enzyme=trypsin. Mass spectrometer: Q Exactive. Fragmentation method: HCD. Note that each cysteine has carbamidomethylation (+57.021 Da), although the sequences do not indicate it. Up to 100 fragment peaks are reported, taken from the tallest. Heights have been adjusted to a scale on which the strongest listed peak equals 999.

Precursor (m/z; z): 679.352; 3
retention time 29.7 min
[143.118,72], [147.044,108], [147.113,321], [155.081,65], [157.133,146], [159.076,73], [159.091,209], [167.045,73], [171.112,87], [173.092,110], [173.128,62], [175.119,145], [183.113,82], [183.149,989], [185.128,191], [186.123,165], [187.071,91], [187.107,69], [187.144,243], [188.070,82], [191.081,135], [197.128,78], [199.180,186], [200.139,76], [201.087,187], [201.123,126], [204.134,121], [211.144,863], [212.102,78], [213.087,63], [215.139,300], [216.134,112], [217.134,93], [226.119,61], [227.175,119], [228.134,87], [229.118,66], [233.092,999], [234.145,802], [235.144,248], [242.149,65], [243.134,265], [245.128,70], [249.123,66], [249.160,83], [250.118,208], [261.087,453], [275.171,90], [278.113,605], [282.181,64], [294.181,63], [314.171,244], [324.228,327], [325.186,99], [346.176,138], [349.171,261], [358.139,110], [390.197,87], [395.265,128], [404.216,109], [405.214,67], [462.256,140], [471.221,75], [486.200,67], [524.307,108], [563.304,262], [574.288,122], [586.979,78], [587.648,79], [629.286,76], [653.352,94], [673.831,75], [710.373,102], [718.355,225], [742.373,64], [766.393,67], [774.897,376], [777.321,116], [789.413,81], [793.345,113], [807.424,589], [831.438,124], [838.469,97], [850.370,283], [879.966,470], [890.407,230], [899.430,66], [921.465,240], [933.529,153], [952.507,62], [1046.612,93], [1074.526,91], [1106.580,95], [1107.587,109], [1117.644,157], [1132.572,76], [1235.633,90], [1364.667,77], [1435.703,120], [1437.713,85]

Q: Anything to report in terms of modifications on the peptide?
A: None to report.

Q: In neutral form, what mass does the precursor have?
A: The expression (m/z − 1.00728) × 3 evaluates to 2035.034 Da.

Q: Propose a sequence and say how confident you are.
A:
- YNPLLAEEGKNPFTLDSK, near certain

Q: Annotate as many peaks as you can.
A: 147.113 -> y1, 216.134 -> y2-H2O, 234.145 -> y2, 250.118 -> a2, 261.087 -> b2-NH3, 278.113 -> b2, 314.171 -> int LAE, 324.228 -> int PLL, 325.186 -> int NPL, 346.176 -> int PFT, 349.171 -> y3, 358.139 -> b3-NH3, 395.265 -> int PLLA, 404.216 -> y7 2+, 462.256 -> y4, 471.221 -> b4-NH3, 524.307 -> int PLLAE, 563.304 -> y5, 574.288 -> int PFTLD, 586.979 -> y16 3+, 653.352 -> int PLLAEE, 673.831 -> y12-H2O 2+, 710.373 -> y6, 718.355 -> y13 2+, 774.897 -> y14 2+, 789.413 -> y7-H2O, 807.424 -> y7, 831.438 -> y15 2+, 879.966 -> y16 2+, 921.465 -> y8, 1106.580 -> y10, 1107.587 -> y10 13C, 1235.633 -> y11, 1364.667 -> y12, 1435.703 -> y13